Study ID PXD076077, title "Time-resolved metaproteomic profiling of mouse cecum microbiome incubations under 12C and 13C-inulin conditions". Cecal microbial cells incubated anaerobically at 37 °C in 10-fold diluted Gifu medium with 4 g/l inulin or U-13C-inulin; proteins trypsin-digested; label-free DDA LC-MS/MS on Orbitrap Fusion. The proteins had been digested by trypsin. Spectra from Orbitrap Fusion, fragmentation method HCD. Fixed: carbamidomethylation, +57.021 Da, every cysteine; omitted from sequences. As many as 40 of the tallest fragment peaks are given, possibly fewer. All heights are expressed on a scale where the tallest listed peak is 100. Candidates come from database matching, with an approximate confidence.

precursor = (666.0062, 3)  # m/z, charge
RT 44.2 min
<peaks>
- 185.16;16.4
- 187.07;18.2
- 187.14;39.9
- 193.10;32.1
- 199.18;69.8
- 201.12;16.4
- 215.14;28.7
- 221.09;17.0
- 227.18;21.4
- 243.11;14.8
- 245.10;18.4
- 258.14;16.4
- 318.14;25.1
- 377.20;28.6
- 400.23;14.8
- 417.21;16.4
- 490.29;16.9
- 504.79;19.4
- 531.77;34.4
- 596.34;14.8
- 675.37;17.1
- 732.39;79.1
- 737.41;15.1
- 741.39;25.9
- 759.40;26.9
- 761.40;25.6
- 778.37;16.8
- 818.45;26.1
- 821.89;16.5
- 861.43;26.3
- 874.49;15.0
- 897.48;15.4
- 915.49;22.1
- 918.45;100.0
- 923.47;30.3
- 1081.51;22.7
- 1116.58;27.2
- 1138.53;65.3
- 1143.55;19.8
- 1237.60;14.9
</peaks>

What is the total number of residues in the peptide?
Residues: 20.

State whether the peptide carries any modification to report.
None to report.

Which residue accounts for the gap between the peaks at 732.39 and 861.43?
Observed 129.04, residue mass 129.04, matched to glutamate (E).

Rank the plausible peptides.
LIGSAPGYVGYGEGGQLTEK
How sure: confident
Alternative assignments: none close

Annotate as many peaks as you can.
y(3) 377.20, y(4) 490.29, y(6) 675.37, y(7) 732.39, y(8) 861.43, y(9) 918.45, y(10) 1081.51, y(11) 1138.53, y(12) 1237.60, b(2) 227.18, b(7) 596.34, b(8) 759.40, b(10) 915.49, y(2)-H2O 258.14, b(8)-H2O 741.39, b(10)-H2O 897.48, a(2) 199.18, int(GE) 187.07, int(LT-CO) 187.14, int(GY-CO) 193.10, int(LT) 215.14, int(GY) 221.09, int(GGQ) 243.11, int(PGY) 318.14, int(PGYV) 417.21

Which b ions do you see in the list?
b2, b7, b8 and b10.

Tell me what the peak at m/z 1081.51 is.
Peak at m/z 1081.51, assigned y(10): the last 10 residues (YGEGGQLTEK), charge 1+.

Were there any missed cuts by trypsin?
None.